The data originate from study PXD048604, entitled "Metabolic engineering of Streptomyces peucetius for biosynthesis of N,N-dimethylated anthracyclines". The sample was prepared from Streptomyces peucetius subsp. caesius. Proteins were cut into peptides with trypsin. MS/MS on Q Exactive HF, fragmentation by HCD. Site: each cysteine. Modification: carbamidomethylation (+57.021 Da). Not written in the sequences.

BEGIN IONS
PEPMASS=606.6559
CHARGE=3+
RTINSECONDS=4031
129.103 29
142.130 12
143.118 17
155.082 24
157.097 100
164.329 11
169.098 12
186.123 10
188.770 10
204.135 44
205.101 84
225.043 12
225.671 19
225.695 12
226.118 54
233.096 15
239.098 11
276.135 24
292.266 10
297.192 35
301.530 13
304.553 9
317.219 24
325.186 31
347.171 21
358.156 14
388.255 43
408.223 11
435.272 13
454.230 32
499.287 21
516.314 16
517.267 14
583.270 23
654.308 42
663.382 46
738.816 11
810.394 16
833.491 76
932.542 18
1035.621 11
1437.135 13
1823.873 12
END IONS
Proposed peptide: TMPGAVEEAVGLFQALGK, probability 0.90
Modifications: none
Precursor error: +3.6 ppm
Bond coverage: 7 of 17
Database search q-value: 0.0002
Measured neutral mass: 1816.946 Da
Residues the ladder does not order: T1-M2, P3-V10, G11-L12, G17-K18
Fragment ions: 204.135 is y2 +GK; 317.219 is y3 +L; 388.255 is y4 +A; 516.314 is y5 +Q; 663.382 is y6 +F; 833.491 is y8 +GL; 233.096 is b2 +TM; 129.103 is y1-H2O; 186.123 is y2-H2O; 499.287 is y5-NH3; 205.101 is a2; 226.118 is internal PGA; 325.186 is internal PGAV; 347.171 is internal FQA; 454.230 is internal PGAVE; 583.270 is internal PGAVEE